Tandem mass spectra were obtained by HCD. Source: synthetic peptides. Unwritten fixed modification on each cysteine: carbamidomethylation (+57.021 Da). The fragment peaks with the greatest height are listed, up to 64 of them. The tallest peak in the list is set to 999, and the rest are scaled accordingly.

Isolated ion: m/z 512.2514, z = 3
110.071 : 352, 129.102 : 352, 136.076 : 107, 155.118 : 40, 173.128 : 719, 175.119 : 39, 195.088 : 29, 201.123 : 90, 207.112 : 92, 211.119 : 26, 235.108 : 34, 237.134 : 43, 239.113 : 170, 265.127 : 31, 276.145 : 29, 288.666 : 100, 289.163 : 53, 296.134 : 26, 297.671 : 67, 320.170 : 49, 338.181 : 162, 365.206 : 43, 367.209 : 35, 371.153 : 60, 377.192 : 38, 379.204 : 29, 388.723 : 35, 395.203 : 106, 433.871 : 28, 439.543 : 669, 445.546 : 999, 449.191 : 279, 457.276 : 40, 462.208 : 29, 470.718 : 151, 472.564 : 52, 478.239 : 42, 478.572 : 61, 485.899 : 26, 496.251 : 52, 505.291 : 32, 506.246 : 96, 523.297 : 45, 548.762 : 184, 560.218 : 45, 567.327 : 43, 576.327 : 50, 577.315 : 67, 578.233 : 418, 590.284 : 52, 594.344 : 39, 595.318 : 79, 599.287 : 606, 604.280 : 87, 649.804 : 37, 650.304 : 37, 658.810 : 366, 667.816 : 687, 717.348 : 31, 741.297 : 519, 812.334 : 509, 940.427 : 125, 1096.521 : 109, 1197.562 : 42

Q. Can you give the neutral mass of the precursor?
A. Multiplying (m/z − 1.00728) by 3 gives a neutral mass of 1533.732 Da.

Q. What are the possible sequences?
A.
- TVHTGVKAYECNR 99%

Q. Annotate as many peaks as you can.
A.
175.12,y1 +R
289.16,y2 +N
449.19,y3 +C
578.23,y4 +E
741.30,y5 +Y
371.15,y5^2+
812.33,y6 +A
940.43,y7 +K
470.72,y7^2+
1096.52,y9 +GV
548.76,y9^2+
1197.56,y10 +T
599.29,y10^2+
667.82,y11^2+ +H
445.55,y11^3+
717.35,y12^2+ +V
478.57,y12^3+
201.12,b2 +TV
338.18,b3 +H
496.25,b5 +TG
595.32,b6 +V
560.22,y4-18
462.21,y7-17^2+
590.28,y10-18^2+
658.81,y11-18^2+
320.17,b3-18
478.24,b5-18
388.72,b8-18^2+
173.13,a2
567.33,a6
506.25,parent-18^3+
207.11,int(AY-28)
211.12,int(HT-28)
235.11,int(AY)
237.13,int(VH)
239.11,int(HT)
296.13,int(HTG)
395.20,int(VHTG)
110.07,imm. H
136.08,imm. Y